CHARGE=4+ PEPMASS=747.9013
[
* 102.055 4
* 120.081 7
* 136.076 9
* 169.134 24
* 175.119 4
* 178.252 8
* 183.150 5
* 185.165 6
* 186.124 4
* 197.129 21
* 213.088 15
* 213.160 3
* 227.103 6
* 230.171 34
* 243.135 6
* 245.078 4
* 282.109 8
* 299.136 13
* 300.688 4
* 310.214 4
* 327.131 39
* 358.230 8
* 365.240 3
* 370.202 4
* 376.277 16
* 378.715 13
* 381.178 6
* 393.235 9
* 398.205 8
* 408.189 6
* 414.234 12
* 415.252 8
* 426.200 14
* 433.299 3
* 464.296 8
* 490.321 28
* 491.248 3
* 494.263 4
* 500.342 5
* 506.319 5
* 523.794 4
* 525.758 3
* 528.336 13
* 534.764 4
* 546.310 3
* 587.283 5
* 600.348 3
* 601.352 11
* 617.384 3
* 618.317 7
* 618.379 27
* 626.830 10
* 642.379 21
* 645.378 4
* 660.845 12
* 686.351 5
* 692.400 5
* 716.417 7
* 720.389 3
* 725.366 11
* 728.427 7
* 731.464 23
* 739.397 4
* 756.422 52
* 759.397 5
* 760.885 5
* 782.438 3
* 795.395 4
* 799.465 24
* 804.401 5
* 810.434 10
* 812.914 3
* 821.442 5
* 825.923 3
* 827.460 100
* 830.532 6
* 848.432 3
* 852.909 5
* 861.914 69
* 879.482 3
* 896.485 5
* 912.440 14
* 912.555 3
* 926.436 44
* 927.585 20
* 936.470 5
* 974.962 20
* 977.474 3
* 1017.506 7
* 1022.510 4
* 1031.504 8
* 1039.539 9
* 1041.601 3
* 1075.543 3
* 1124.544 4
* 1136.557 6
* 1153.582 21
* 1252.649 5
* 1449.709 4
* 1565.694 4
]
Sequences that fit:
1. [TMT6plex]-YLWEDRLDEASDEPIPVIQNK[TMT6plex] (prob. 99%)
Elemental formula: C129[13C]8H212N30[15N]2O42
Theoretical neutral mass: 2987.5646 Da
Error: +3.8 ppm
Share of listed intensity explained: 38%
Bonds covered: 18 of 20
Organism: Desulfitobacterium hafniense
Residues the ladder does not order: R6-D8
What each peak is:
| m/z | ion |
|---|---|
| 102.055 | imm. E |
| 136.076 | imm. Y |
| 230.171 | intact tag |
| 310.214 | internal IPV |
| 365.240 | a1 |
| 376.277 | y1 |
| 393.235 | b1 |
| 464.296 | y6(2+) |
| 490.321 | y2 |
| 506.319 | b2 |
| 601.352 | y3-17 |
| 618.379 | y3 |
| 660.845 | b8(2+) |
| 692.400 | b3 |
| 725.366 | b9(2+) |
| 731.464 | y4 |
| 760.885 | b10(2+) |
| 795.395 | b11-18(2+) |
| 804.401 | b11(2+) |
| 821.442 | b4 |
| 830.532 | y5 |
| 852.909 | b12-18(2+) |
| 861.914 | b12(2+) |
| 926.436 | b13(2+) |
| 927.585 | y6 |
| 936.470 | b5 |
| 974.962 | b14(2+) |
| 1031.504 | b15(2+) |
| 1075.543 | b6-17 |

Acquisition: Sample source (organism): Desulfitobacterium hafniense DCB-2. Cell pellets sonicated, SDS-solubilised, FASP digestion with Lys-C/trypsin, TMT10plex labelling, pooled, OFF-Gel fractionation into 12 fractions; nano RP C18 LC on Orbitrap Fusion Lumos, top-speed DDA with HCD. Proteins were subjected to digestion with trypsin. Mass spectrometer Orbitrap Fusion Lumos, fragmentation HCD.